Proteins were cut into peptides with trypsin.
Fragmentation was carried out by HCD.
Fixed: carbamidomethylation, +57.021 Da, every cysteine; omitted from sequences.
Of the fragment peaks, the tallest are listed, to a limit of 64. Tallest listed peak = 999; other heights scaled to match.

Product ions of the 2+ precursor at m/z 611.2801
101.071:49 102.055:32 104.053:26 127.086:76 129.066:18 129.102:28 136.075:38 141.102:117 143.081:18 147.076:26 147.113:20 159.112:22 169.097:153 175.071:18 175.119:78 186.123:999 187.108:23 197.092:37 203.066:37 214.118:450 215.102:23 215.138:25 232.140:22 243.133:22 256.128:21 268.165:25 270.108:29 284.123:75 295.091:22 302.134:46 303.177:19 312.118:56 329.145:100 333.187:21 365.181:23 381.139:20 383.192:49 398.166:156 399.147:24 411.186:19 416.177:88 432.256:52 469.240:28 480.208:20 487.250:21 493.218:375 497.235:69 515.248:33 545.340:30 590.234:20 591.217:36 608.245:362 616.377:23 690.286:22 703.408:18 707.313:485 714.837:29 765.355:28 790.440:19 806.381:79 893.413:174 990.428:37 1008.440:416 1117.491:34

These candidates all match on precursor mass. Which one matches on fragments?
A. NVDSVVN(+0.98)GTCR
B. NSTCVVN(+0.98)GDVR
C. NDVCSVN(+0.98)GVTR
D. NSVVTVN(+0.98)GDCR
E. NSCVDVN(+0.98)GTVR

Candidate A, NVDSVVN(+0.98)GTCR. How many b and y ions does each candidate match? 11 for A, 1 for B, 4 for C, 1 for D and 2 for E.

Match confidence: firm
Peak assignments:
internal SV-CO: 159.11
internal SV-H2O: 169.10
internal DS-CO: 175.07
y1: 175.12
a2: 186.12
internal SV: 187.11
b2-NH3: 197.09
internal DS: 203.07
b2: 214.12
internal VD: 215.10
internal VDS-H2O: 284.12
internal VDS: 302.13
b3-NH3: 312.12
b3: 329.15
b4-H2O: 398.17
b4-NH3: 399.15
b4: 416.18
a5: 487.25
y4: 493.22
b5-H2O: 497.24
b5: 515.25
y5-H2O: 590.23
y5-NH3: 591.22
y5: 608.25
y6-NH3: 690.29
y6: 707.31
y7: 806.38
y8: 893.41
y9-H2O: 990.43
y9: 1008.44